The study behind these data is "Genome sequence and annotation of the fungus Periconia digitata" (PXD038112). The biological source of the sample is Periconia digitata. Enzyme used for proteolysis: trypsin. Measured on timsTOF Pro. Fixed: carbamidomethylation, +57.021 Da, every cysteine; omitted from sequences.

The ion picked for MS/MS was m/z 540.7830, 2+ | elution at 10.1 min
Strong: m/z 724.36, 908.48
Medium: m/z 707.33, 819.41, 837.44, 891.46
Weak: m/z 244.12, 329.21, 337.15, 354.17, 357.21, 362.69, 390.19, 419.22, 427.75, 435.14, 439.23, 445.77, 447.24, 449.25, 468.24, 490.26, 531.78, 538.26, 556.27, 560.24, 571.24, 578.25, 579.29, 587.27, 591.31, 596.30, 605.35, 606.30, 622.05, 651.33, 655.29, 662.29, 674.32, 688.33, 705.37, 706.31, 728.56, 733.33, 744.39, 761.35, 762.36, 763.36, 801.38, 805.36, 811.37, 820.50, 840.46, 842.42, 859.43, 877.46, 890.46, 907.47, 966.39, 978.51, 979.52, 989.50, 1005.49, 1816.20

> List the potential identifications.
TAAIQQSYAK, very strong, 99%

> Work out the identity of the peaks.
354.17: y_6-17^2+ | 357.21: b_4 | 419.22: y_7^2+ | 468.24: y_4 | 490.26: y_9^2+ | 531.78: prec-18^2+ | 596.30: y_5 | 707.33: y_6-17 | 724.36: y_6 | 837.44: y_7 | 890.46: y_8-18 | 891.46: y_8-17 | 908.48: y_8 | 979.52: y_9